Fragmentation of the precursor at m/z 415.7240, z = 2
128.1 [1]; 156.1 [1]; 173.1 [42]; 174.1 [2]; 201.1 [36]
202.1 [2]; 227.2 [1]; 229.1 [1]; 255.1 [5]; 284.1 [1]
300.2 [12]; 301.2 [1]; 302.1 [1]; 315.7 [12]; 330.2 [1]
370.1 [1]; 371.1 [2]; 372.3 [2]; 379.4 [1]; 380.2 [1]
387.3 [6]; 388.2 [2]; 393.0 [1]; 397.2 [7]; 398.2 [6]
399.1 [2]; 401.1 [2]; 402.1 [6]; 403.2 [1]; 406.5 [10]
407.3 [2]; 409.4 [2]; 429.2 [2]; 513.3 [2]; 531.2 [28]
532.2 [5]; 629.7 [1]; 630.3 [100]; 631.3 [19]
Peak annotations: 173.1 a(2) | 201.1 b(2) | 255.1 y(2) | 300.2 b(3) | 315.7 y(5)++ | 372.3 y(6)++ | 402.1 y(3) | 403.2 y(3) iso1 | 406.5 p-H2O++ | 531.2 y(4) | 532.2 y(4) iso1 | 630.3 y(5) | 631.3 y(5) iso1
Peptide: SLVEFVH
Confidence: very strong
Other candidates: nothing close
Molecular formula: C39H59N9O11
Calculated mass: 829.4334 Da
Precursor error: +0.1 ppm
Share of listed intensity explained: 84%
Bond coverage: 5 of 6
Precursor neutral mass: 829.433 Da
Termini: one end was not made by the enzyme

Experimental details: Conditions of this sample: run type: standard; material: synthetic tryptic peptide pool. Run on Orbitrap Fusion ETD, fragmented with CID. Expect fragment mass errors of up to 0.5 m/z. No biological sample was used; the peptides were synthesised.